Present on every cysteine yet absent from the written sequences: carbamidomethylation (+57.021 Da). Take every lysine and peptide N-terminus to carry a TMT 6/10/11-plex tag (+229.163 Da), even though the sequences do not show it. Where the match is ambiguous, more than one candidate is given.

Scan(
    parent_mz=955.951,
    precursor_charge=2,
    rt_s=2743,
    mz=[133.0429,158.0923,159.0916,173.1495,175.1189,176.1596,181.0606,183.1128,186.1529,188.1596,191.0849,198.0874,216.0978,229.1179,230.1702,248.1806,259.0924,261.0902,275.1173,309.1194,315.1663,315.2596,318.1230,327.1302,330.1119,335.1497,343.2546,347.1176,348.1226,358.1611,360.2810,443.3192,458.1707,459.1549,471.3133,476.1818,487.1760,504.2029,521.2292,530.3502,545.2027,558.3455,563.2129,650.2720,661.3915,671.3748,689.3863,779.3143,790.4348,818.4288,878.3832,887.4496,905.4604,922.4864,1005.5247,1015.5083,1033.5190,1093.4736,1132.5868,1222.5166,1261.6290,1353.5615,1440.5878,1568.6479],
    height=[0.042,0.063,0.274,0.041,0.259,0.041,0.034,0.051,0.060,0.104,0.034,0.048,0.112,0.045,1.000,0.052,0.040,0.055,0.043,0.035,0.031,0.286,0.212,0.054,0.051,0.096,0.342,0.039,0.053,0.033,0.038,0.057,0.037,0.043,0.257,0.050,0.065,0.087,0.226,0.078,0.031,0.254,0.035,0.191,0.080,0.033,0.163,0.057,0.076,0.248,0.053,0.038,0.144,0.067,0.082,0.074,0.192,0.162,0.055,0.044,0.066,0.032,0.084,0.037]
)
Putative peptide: LQSMESQVEEWCR
Conf.: 99%
Mods: only the fixed ones | Molecular formula: C77[13C]4H128N21[15N]O27S2 | Theoretical neutral mass: 1909.8865 Da | Intensity explained: 87% | Backbone bonds with an ion: 12 of 12 | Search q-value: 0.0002 | Neutral mass: 1909.887 Da | Order taken from the database: none
Labelled peaks:
133.0429  imm. C(cam)
158.0923  y1-NH3
159.0916  imm. W
175.1189  y1
198.0874  internal QS-H2O
216.0978  internal QS
229.1179  internal VE
230.1702  tag ion
259.0924  internal EE
261.0902  internal ME
315.1663  internal SQV
315.2596  a1
318.1230  y2-NH3
330.1119  internal SME-H2O
335.1497  y2
343.2546  b1
347.1176  internal WC
348.1226  internal SME
358.1611  internal VEE
443.3192  a2
471.3133  b2
476.1818  internal QSME
504.2029  y3-NH3
521.2292  y3
530.3502  a3
558.3455  b3
650.2720  y4
661.3915  a4
671.3748  b4-H2O
689.3863  b4
779.3143  y5
790.4348  a5
818.4288  b5
878.3832  y6
887.4496  b6-H2O
905.4604  b6
1005.5247  a7
1015.5083  b7-H2O
1033.5190  b7
1093.4736  y8
1132.5868  b8
1222.5166  y9
1261.6290  b9
1353.5615  y10
1440.5878  y11
1568.6479  y12

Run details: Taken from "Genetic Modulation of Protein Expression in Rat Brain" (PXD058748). Sample organism: Rattus norvegicus. Digestion: trypsin. The instrument in this experiment was Orbitrap Fusion; ions were fragmented by HCD.